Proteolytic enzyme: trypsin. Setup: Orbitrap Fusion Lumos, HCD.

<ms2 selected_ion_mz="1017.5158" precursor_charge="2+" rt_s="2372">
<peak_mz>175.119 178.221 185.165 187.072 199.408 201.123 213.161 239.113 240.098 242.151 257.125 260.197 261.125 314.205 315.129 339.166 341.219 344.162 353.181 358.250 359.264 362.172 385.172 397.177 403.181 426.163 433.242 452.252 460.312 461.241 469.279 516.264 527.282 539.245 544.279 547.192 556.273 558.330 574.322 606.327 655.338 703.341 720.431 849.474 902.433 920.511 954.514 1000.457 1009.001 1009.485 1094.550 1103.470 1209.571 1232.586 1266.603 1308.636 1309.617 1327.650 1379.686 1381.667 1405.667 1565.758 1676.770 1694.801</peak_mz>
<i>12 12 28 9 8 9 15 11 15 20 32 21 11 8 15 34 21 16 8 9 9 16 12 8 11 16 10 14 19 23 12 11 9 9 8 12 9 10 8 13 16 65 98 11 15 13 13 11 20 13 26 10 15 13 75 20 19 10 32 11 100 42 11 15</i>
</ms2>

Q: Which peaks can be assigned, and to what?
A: 185.165 a2, 187.072 internal GE, 201.123 internal TV, 213.161 b2, 242.151 internal LQ, 257.125 internal QQ, 260.197 y2, 261.125 internal PY, 315.129 internal QGE, 341.219 b3, 344.162 internal PYT-18, 359.264 y3, 362.172 internal PYT, 452.252 b4-17, 460.312 y4, 461.241 internal PYTV, 469.279 b4, 574.322 internal PYTVI, 655.338 b6, 720.431 y6, 849.474 y7, 902.433 y16-18(2+), 920.511 y8, 1009.001 p-17(2+), 1094.550 y9, 1209.571 y10, 1266.603 y11, 1379.686 y12, 1565.758 y14, 1676.770 y15-17

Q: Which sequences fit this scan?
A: VLQQGEIGDC[+71.0371]AEPYTVIK (confidence 0.90)

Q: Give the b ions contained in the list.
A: b2, b3, b4 and b6.